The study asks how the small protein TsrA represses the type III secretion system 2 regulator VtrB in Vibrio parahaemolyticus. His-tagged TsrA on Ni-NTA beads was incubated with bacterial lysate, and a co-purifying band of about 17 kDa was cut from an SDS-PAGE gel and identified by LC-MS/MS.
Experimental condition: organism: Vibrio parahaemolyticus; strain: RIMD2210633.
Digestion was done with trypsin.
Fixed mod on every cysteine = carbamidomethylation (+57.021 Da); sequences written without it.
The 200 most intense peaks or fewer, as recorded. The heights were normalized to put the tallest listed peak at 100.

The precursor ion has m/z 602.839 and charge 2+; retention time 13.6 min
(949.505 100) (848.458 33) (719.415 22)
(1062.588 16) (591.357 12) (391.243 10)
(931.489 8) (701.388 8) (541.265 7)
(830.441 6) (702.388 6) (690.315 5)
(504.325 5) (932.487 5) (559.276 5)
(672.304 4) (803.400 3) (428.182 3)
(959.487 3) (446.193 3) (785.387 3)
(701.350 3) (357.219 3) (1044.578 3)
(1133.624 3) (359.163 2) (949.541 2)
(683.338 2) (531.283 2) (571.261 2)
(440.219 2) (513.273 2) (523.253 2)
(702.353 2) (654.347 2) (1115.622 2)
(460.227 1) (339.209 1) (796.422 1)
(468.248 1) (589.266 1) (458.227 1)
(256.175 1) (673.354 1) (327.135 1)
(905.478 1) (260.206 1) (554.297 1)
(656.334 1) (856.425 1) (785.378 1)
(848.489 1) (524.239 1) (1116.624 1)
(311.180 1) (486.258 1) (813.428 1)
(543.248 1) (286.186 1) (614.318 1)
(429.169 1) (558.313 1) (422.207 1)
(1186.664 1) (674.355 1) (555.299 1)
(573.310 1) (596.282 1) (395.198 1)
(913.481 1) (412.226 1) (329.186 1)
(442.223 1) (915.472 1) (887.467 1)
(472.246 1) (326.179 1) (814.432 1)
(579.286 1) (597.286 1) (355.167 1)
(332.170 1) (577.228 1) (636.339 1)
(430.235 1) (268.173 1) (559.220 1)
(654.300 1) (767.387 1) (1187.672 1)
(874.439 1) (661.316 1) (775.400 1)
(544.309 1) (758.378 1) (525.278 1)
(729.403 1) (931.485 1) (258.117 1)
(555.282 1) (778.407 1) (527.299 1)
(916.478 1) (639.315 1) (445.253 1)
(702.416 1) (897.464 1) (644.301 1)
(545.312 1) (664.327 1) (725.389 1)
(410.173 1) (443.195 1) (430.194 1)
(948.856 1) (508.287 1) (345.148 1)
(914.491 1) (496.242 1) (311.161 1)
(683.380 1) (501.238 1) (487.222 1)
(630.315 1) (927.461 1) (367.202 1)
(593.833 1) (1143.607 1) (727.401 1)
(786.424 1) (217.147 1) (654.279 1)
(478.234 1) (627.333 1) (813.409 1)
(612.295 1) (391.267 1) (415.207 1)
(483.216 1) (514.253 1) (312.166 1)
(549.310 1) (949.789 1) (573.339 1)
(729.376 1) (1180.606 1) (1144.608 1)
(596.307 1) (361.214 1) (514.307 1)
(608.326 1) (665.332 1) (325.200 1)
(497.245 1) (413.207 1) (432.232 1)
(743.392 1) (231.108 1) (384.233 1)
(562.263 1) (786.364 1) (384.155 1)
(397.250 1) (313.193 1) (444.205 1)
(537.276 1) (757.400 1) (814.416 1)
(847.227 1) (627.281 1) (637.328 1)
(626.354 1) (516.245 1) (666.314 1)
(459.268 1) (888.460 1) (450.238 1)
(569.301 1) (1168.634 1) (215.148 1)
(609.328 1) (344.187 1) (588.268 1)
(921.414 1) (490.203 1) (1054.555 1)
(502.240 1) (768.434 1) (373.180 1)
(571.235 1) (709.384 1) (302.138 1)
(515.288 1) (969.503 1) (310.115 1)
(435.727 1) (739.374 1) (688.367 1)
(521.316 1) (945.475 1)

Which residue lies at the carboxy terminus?
K = lysine.

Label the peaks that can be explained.
y3: 391.243
y4: 504.325
y5: 591.357
y6: 719.415
y7: 848.458
y8: 949.505
y9: 1062.588
y10: 1133.624
b4: 357.219
b5: 486.258
b6: 614.318
b7: 701.350
b9: 945.475
y5-H2O: 573.339
y7-H2O: 830.441
y8-H2O: 931.489
y8-NH3: 932.487
y9-H2O: 1044.578
y10-H2O: 1115.622
y10-H2O(2+): 558.313
b4-H2O: 339.209
b5-H2O: 468.248
b6-H2O: 596.307
b7-H2O: 683.338
b8-H2O: 796.422
b9-H2O: 927.461
a7: 673.354
precursor-H2O(2+): 593.833
int. QSI: 329.186
int. SIML: 445.253
int. TEQS: 446.193
int. EQSI: 458.227
int. QSIM: 460.227
int. ITEQ: 472.246
a7+i: 674.355
b7+i: 702.353
y10-H2O+i: 1116.624

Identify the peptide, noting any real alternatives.
AAITEQSIMLK, almost certain, 99%

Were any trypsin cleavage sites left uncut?
The peptide contains none.

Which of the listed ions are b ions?
b4, b5, b6, b7 and b9.

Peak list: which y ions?
y3, y4, y5, y6, y7, y8, y9 and y10.

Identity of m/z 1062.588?
m/z 1062.588 is labelled y9, which refers to the last 9 residues (ITEQSIMLK), charge 1+.